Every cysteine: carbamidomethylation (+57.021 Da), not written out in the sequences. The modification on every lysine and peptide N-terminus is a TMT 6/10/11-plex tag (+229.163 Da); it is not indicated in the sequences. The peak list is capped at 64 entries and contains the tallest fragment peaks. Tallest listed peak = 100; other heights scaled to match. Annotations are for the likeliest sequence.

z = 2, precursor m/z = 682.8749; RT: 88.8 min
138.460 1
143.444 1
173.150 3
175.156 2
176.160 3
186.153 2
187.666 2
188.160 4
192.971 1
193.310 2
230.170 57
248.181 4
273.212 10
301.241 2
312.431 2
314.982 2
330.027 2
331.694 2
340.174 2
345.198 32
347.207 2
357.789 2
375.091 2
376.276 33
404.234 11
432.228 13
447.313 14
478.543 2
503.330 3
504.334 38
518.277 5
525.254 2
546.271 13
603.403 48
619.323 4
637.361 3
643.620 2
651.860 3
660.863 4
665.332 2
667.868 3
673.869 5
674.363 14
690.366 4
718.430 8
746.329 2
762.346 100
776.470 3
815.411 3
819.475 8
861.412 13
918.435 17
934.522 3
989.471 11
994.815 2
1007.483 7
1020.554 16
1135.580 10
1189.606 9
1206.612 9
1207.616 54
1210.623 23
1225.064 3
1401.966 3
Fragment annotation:
230.170 tag ion
345.198 b1
376.276 y1
404.234 a2
432.228 b2
447.313 y2
504.334 y3
518.277 a3
546.271 b3
603.403 y4
673.869 precursor-H2O 2+
674.363 precursor-NH3 2+
718.430 y5
762.346 b5
819.475 y6
861.412 b6
918.435 b7
989.471 b8
1020.554 y8
Best candidate: DSNTDVGAK
Certainty: firm, 99%
Next best: none found
Mods: only the fixed ones | Precursor error: +0.3 ppm | Share of listed intensity explained: 67% | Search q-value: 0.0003 | Organism: Homo sapiens | Order not shown by the fragments: none

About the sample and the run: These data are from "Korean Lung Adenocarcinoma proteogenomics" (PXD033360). Derived from Homo sapiens. The sample: material: lung tissue; clinical group: never-smoker lung adenocarcinoma without EGFR or ALK alteration; extract: tryptic peptides, high-pH reversed-phase fraction, global proteome; fraction: 20. Proteolysis was carried out with trypsin. Fragment spectra were generated by HCD and measured on Q Exactive.